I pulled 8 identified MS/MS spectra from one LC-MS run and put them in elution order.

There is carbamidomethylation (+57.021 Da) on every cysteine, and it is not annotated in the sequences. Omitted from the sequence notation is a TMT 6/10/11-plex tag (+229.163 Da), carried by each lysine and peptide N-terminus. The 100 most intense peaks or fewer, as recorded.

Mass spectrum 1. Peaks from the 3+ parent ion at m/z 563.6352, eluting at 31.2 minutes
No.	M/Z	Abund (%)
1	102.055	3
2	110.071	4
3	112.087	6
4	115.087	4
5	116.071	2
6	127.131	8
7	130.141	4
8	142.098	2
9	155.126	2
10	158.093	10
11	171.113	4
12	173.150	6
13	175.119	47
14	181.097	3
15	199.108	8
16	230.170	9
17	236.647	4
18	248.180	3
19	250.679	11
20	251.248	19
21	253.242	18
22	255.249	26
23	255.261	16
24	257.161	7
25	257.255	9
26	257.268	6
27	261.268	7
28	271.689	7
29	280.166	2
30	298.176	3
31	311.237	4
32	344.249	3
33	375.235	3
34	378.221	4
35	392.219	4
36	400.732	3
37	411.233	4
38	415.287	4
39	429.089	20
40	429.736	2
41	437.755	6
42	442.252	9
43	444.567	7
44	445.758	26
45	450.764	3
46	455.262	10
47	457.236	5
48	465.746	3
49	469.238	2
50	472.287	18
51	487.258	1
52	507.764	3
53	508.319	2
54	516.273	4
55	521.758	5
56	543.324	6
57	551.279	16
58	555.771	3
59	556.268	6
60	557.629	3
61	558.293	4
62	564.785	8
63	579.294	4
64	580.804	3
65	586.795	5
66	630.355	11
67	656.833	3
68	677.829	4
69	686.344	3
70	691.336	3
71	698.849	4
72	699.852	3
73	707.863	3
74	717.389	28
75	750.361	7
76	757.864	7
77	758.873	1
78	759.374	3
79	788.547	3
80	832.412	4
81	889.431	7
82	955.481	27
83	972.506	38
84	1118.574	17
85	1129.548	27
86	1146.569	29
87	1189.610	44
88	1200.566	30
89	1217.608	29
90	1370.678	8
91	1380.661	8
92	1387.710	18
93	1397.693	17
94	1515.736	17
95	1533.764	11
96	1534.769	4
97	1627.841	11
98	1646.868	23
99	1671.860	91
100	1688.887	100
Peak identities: 102.055 immonium E, 112.087 immonium R-NH3, 127.131 reporter ion, 130.141 reporter ion, 158.093 y1-NH3+, 175.119 y1+, 230.170 whole tag, 236.647 y4++, 257.161 y2-NH3+, 271.689 b2++, 280.166 internal PTV-H2O, 298.176 internal PTV, 375.235 y3+, 392.219 b4-NH3++, 400.732 b4++, 455.262 y4-NH3+, 472.287 y4+, 521.758 b7-NH3++, 543.324 y5+, 557.629 parent-H2O+++, 630.355 y6+, 717.389 y7+, 832.412 y8+, 889.431 y9+, 955.481 b6-NH3+, 972.506 b6+, 1118.574 a8+, 1129.548 b8-NH3+, 1146.569 b8+, 1189.610 a9+, 1217.608 b9+, 1397.693 b11-H2O+, 1688.887 parent+
Proposed peptides:
1) RREEGDSSAPTVR, probability 99%
Chemical formula: C65[13C]4H118N23[15N]O25; Share of listed intensity explained: 48%; Backbone bonds with an ion: 9 of 12; Residues the ladder does not order: R1-R2, T11-V12

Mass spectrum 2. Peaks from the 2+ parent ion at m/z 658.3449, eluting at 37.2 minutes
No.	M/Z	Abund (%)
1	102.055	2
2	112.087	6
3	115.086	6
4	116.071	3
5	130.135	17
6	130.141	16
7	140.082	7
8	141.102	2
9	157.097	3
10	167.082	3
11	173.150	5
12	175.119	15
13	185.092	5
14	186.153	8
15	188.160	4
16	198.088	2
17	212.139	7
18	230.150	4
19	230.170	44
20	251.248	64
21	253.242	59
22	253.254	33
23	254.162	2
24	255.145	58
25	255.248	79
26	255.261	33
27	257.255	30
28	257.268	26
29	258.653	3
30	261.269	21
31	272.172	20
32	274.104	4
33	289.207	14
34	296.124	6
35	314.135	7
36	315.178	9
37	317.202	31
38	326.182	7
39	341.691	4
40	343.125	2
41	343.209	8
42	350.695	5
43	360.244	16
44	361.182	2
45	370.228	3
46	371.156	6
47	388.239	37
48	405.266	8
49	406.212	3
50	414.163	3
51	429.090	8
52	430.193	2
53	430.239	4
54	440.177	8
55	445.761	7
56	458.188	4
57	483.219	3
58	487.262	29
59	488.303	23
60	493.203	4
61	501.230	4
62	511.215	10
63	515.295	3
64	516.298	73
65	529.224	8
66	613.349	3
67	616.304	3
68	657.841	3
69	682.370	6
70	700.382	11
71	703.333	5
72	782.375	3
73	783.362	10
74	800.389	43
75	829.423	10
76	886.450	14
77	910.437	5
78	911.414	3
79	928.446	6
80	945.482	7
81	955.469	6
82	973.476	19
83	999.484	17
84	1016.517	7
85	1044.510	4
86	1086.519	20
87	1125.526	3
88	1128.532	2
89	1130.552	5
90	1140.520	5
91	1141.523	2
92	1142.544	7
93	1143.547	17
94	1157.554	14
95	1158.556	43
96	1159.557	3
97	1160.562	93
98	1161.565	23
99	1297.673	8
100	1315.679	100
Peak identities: 102.055 immonium E, 112.087 immonium R-NH3, 130.135 reporter ion, 130.141 reporter ion, 175.119 y1+, 230.170 whole tag, 254.162 y2-H2O+, 255.145 y2-NH3+, 272.172 y2+, 274.104 internal SEG, 289.207 a1+, 296.124 internal PSE-H2O, 314.135 internal PSE, 317.202 b1+, 326.182 y3-NH3+, 343.209 y3+, 360.244 a2+, 370.228 b2-H2O+, 371.156 internal PSEG, 388.239 b2+, 430.239 y4+, 458.188 internal PSEGS, 487.262 y5+, 488.303 a3+, 516.298 b3+, 529.224 internal PSEGSA, 613.349 b4+, 616.304 y6+, 682.370 b5-H2O+, 700.382 b5+, 703.333 y7+, 782.375 y8-H2O+, 783.362 y8-NH3+, 800.389 y8+, 829.423 b6+, 886.450 b7+, 910.437 y9-H2O+, 911.414 y9-NH3+, 928.446 y9+, 945.482 a8+, 955.469 b8-H2O+, 973.476 b8+, 999.484 y10+, 1016.517 a9+, 1044.510 b9+, 1315.679 parent+
Proposed peptides:
1) SAQPSEGSAPR, probability 99%
Chemical formula: C51[13C]4H91N16[15N]O20; Share of listed intensity explained: 50%; Backbone bonds with an ion: 10 of 10; Organism: Cyprinodon variegatus; Residues the ladder does not order: none

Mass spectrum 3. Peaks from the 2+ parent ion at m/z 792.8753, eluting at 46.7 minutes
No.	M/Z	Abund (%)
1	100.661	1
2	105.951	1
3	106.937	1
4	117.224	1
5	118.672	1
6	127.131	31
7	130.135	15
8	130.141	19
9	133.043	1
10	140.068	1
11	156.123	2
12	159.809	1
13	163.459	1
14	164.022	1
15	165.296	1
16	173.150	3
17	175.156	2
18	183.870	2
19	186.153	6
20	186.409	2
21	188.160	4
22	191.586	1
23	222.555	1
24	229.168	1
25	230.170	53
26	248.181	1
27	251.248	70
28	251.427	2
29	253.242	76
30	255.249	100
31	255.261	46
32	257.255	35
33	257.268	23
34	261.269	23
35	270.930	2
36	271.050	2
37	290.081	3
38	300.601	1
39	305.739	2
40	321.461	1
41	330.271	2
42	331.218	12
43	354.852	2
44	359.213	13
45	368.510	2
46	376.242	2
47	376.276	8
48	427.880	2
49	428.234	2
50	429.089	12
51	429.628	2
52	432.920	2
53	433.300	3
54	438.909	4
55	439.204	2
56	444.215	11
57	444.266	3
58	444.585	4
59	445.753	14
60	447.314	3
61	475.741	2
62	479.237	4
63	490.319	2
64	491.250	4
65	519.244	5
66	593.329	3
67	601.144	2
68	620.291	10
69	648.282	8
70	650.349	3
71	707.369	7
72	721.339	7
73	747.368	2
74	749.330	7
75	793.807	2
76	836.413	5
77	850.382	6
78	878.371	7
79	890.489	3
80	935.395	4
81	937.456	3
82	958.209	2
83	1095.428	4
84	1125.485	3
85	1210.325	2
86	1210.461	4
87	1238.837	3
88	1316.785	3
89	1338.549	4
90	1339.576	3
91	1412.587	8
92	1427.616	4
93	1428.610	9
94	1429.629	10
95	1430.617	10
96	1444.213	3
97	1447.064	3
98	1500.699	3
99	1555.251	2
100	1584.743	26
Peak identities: 127.131 reporter ion, 130.135 reporter ion, 130.141 reporter ion, 133.043 immonium C(cam), 230.170 whole tag, 331.218 a1+, 359.213 b1+, 376.276 y1+, 490.319 y2+, 491.250 a2+, 519.244 b2+, 620.291 a3+, 648.282 b3+, 650.349 y3+, 707.369 y4+, 721.339 a4+, 749.330 b4+, 836.413 y5+, 850.382 a5+, 878.371 b5+, 935.395 b6+, 937.456 y6+, 1095.428 b7+, 1584.743 parent+
Proposed peptides:
1) ECETEGCNK, probability 90%
Chemical formula: C57[13C]8H107N15[15N]2O24S2; Share of listed intensity explained: 31%; Backbone bonds with an ion: 8 of 8; Organism: Cyprinodon variegatus; Residues the ladder does not order: none

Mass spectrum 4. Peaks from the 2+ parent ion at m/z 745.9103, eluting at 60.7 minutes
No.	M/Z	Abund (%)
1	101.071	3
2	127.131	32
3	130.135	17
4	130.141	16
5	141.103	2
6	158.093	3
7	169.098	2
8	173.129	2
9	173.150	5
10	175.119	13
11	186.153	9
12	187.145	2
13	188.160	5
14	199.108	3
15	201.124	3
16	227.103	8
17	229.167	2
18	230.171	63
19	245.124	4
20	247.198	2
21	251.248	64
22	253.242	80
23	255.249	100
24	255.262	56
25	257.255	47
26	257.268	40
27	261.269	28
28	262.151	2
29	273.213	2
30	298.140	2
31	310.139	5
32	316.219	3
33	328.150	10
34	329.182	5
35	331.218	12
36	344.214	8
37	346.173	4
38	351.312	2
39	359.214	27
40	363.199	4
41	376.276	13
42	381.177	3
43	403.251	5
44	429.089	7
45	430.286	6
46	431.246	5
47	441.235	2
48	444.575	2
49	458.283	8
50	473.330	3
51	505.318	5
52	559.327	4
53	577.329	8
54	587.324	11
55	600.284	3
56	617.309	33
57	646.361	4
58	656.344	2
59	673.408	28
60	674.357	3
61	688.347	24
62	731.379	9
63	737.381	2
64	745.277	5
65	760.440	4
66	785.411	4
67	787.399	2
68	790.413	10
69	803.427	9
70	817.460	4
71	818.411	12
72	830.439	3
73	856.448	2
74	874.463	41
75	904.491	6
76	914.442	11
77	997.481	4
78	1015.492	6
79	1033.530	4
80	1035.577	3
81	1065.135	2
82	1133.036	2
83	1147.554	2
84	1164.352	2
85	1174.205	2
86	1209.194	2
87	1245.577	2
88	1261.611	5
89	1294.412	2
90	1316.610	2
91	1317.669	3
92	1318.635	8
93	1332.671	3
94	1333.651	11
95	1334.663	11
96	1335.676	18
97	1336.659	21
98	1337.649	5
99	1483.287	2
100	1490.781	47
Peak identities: 127.131 reporter ion, 130.135 reporter ion, 130.141 reporter ion, 230.171 whole tag, 331.218 a1+, 359.214 b1+, 376.276 y1+, 430.286 a2+, 458.283 b2+, 505.318 y2+, 559.327 a3+, 587.324 b3+, 646.361 a4+, 656.344 b4-H2O+, 673.408 y4+, 674.357 b4+, 731.379 b5+, 760.440 y5+, 790.413 a6+, 817.460 y6+, 818.411 b6+, 904.491 y7+, 1033.530 y8+
Proposed peptides:
1) EVESGSPAEK, probability 90%
Chemical formula: C58[13C]8H109N13[15N]2O23; Share of listed intensity explained: 26%; Backbone bonds with an ion: 8 of 9; Residues the ladder does not order: P7-A8
Looks chimeric with: NSADAPETITSR [z=2] - 175.119 y1+, 262.151 y2+, 363.199 y3+, 431.246 b2+, 577.329 y5+, 617.309 b4+, 688.347 b5+, 803.427 y7+, 874.463 y8+, 914.442 b7+, 1015.492 b8+, 1147.554 y11+

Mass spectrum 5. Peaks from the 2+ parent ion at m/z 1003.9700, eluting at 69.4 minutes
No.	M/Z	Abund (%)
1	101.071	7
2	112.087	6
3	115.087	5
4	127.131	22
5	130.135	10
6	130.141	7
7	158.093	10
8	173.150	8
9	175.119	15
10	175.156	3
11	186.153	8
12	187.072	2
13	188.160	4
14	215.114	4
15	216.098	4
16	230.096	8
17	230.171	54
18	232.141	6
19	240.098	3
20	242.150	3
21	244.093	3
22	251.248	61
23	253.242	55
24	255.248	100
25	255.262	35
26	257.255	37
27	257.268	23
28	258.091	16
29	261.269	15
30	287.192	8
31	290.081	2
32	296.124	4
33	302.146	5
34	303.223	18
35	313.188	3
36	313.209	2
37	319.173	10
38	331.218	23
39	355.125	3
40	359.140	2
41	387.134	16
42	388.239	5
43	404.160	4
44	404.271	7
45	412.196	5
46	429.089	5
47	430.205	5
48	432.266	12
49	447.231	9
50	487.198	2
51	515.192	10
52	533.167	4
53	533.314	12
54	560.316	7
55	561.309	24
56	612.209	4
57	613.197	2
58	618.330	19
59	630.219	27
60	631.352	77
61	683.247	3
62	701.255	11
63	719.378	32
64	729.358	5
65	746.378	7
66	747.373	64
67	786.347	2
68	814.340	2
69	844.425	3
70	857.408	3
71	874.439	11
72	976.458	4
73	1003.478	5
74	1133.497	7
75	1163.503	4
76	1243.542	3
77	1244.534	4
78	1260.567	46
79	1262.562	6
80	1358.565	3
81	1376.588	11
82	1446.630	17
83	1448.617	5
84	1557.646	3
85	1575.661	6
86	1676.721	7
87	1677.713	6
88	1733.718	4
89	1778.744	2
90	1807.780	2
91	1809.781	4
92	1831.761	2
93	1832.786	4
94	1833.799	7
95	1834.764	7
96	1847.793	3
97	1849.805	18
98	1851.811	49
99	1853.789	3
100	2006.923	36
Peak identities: 101.071 immonium Q, 112.087 immonium R-NH3, 127.131 reporter ion, 130.135 reporter ion, 130.141 reporter ion, 158.093 y1-NH3+, 175.119 y1+, 215.114 y2-NH3+, 230.171 whole tag, 232.141 y2+, 302.146 y3-NH3+, 303.223 a1+, 313.188 internal ALQ, 319.173 y3+, 331.218 b1+, 387.134 internal EPC, 404.271 a2+, 430.205 y4-NH3+, 432.266 b2+, 447.231 y4+, 515.192 internal PCEQ, 533.167 internal CEQD, 533.314 a3+, 560.316 y5+, 561.309 b3+, 618.330 b4+, 630.219 internal PCEQD, 631.352 y6+, 701.255 internal PCEQDA, 719.378 a5+, 729.358 b5-H2O+, 746.378 y7+, 747.373 b5+, 844.425 b6+, 857.408 y8-NH3+, 874.439 y8+, 1133.497 b8+, 1163.503 y10+, 1243.542 b9-H2O+, 1244.534 b9-NH3+, 1260.567 y11+, 1358.565 b10-H2O+, 1376.588 b10+, 1446.630 y13+, 1575.661 y14+, 1676.721 y15+, 1677.713 y15+ M+1, 2006.923 parent+
Proposed peptides:
1) TTEGEPCEQDALQSGR, probability 99%
Chemical formula: C77[13C]4H132N23[15N]O33S; Share of listed intensity explained: 55%; Backbone bonds with an ion: 14 of 15; Organism: Cyprinodon variegatus; Residues the ladder does not order: C7-E8

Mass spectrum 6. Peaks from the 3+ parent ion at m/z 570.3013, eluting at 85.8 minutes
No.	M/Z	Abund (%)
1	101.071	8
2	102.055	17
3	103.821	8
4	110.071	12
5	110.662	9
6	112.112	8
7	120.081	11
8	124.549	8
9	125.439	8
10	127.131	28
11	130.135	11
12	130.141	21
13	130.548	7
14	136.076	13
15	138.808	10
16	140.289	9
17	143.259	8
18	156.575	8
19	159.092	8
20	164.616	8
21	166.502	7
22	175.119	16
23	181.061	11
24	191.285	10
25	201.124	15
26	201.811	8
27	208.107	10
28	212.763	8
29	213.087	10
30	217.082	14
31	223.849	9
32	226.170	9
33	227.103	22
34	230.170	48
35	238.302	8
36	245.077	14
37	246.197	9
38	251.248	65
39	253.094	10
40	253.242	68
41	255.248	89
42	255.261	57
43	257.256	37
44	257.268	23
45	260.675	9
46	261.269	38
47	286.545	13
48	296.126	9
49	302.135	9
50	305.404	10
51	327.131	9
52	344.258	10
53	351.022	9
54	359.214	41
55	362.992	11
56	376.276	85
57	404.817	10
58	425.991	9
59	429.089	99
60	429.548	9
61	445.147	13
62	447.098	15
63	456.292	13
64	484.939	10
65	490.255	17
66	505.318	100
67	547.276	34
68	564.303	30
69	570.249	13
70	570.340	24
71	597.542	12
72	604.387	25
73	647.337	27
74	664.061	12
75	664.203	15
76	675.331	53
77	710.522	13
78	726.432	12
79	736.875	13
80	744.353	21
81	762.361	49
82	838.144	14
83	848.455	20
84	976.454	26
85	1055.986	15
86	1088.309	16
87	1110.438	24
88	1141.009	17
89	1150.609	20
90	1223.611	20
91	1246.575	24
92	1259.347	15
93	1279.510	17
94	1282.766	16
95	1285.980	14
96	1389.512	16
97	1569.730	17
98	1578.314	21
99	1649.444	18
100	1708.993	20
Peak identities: 101.071 immonium Q, 102.055 immonium E, 127.131 reporter ion, 130.135 reporter ion, 130.141 reporter ion, 230.170 whole tag, 302.135 internal SVD, 359.214 b1+, 376.276 y1+, 490.255 b2+, 505.318 y2+, 547.276 b3+, 564.303 parent-H2O+++, 604.387 y3+, 647.337 a4+, 675.331 b4+, 744.353 b5-H2O+, 762.361 b5+, 848.455 y5+, 976.454 b7+
Proposed peptides:
1) EMGQSVDEVEK, probability 99%
Chemical formula: C66[13C]8H123N15[15N]2O26S; Share of listed intensity explained: 33%; Backbone bonds with an ion: 10 of 10; Organism: Cyprinodon variegatus; Residues the ladder does not order: none

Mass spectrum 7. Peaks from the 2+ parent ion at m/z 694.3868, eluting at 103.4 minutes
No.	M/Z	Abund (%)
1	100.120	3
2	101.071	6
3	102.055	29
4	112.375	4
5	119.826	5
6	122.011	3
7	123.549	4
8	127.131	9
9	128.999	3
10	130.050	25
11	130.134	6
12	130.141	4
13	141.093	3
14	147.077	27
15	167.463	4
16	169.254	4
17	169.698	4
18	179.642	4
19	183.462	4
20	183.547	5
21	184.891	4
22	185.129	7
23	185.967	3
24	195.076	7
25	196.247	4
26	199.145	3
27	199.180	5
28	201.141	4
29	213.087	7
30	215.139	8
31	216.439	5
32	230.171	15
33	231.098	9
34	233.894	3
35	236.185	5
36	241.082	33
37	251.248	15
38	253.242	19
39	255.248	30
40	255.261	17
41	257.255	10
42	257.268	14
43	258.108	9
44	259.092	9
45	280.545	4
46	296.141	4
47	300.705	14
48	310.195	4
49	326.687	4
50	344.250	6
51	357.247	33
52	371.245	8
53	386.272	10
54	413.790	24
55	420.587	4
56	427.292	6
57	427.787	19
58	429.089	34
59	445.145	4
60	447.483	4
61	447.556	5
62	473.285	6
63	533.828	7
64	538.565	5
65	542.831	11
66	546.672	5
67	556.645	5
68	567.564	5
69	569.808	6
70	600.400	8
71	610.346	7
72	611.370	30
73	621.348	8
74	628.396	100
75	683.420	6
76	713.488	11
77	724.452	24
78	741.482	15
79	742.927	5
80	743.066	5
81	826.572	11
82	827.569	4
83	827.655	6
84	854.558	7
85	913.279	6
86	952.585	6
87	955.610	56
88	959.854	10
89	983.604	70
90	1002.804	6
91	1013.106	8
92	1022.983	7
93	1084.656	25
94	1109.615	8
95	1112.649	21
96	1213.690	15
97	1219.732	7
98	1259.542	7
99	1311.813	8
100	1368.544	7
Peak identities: 101.071 immonium Q, 102.055 immonium E, 127.131 reporter ion, 130.134 reporter ion, 130.141 reporter ion, 147.077 y1+, 230.171 whole tag, 258.108 y2-H2O+, 259.092 y2-NH3+, 371.245 b4++, 386.272 b1+, 427.787 b5++, 600.400 a3+, 611.370 b3-NH3+, 621.348 b8++, 628.396 b3+, 713.488 a4+, 724.452 b4-NH3+, 741.482 b4+, 826.572 a5+, 827.569 a5+ M+1, 854.558 b5+, 955.610 a6+, 983.604 b6+, 1084.656 a7+, 1112.649 b7+
Proposed peptides:
1) RLEILEEEQ, probability 99%
Chemical formula: C57[13C]4H103N14[15N]O21; Share of listed intensity explained: 47%; Backbone bonds with an ion: 7 of 8; Organism: Cyprinodon variegatus; Residues the ladder does not order: L2-E3

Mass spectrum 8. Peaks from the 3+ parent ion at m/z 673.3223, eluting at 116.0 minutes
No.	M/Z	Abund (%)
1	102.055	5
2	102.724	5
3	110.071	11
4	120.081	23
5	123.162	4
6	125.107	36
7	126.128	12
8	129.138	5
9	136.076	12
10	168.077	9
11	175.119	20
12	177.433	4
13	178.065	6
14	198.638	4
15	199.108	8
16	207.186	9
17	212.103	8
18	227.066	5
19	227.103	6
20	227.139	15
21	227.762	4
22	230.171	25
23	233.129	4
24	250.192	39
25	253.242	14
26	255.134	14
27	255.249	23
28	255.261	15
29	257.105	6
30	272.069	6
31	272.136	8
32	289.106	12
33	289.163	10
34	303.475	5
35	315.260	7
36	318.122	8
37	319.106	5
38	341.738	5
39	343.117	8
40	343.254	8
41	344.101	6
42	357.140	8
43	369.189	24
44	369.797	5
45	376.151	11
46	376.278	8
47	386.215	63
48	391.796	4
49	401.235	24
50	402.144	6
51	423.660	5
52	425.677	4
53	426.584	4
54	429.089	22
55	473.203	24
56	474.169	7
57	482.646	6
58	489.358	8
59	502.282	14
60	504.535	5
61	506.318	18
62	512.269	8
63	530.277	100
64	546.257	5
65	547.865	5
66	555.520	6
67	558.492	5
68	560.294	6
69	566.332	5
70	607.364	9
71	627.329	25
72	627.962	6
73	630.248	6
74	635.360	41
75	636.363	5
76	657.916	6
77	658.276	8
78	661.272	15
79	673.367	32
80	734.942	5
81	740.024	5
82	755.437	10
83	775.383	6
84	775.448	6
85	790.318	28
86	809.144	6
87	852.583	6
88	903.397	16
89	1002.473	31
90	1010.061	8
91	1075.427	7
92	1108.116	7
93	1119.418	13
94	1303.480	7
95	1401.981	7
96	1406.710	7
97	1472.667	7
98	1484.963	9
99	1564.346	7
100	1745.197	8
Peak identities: 102.055 immonium E, 126.128 reporter ion, 129.138 reporter ion, 136.076 immonium Y, 175.119 y1+, 230.171 whole tag, 272.136 y2-NH3+, 289.163 y2+, 369.189 y3-NH3+, 376.151 internal PYD, 386.215 y3+, 401.235 b2+, 473.203 internal PPYD, 502.282 a3+, 512.269 b3-H2O+, 530.277 b3+, 627.329 b4+, 661.272 y5+, 790.318 y6+, 903.397 y7+, 1002.473 b7+
Proposed peptides:
1) NGEPPYDLIECDPNR, probability 99%
Chemical formula: C83[13C]4H133N22[15N]O30S; Share of listed intensity explained: 40%; Backbone bonds with an ion: 10 of 14; Residues the ladder does not order: N1-G2, P5-D7, C11-D12

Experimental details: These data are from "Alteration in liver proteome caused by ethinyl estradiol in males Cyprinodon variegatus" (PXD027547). Organism: Cyprinodon variegatus. Recorded for this sample: run type: fraction series; material: liver; sex: male; TMT mix: 5 ethinyl estradiol 100 ng/L pools and 5 solvent control (DMSO) pools; time: 7 days exposure. The protease used was trypsin. Instrument: LTQ Orbitrap Elite.